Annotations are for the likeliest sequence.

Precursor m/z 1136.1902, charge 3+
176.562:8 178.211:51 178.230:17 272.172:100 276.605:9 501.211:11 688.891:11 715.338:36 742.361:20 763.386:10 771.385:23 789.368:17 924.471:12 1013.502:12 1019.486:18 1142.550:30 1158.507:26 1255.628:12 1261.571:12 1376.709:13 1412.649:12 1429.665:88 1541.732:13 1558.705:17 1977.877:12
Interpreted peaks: 272.17 = y_2, 789.37 = y_5, 1019.49 = y_7, 1261.57 = y_9, 1429.67 = y_11, 715.34 = y_11++, 1558.71 = y_12, 501.21 = b_4, 742.36 = b_6, 1013.50 = b_9, 1142.55 = b_10, 1255.63 = b_11, 1541.73 = b_14, 771.39 = b_14++, 1977.88 = b_17, 1412.65 = y_11-NH3, 924.47 = b_8-H2O
Candidate sequences:
  AYHEQLTVAEITNAC[Carbamidomethyl]FEPANQMVK[GG]C[Carbamidomethyl]DPR: very likely, 90%
Modified residues: carbamidomethylation on C15, a diglycine remnant of ubiquitin on K24 and carbamidomethylation on C25; Chemical formula: C144H224N42O48S3; Precursor error: -1.5 ppm; Intensity explained: 75%; Bonds covered: 12 of 27; Species: Homo sapiens; Measured neutral mass: 3405.549 Da; Residues whose order the peaks leave open: A1-E4, Q5-L6, T7-A9, T12-A14, C15-F16, P18-A19, N20-Q21, M22-V23, K24-D26, P27-R28

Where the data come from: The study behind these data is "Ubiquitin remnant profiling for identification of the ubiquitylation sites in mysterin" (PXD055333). Sample source (organism): Homo sapiens. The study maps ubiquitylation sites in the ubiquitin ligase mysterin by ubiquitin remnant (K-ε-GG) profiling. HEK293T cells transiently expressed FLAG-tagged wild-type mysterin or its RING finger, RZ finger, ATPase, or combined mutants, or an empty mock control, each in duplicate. Sample details: strain: HEK293T; material: cells; genotype: mysterin RING finger mutant (H4014N) overexpression; extract: K-ε-GG ubiquitin remnant peptide enrichment. Digestion was done with trypsin. How were the spectra acquired? On Orbitrap Fusion Lumos, using HCD.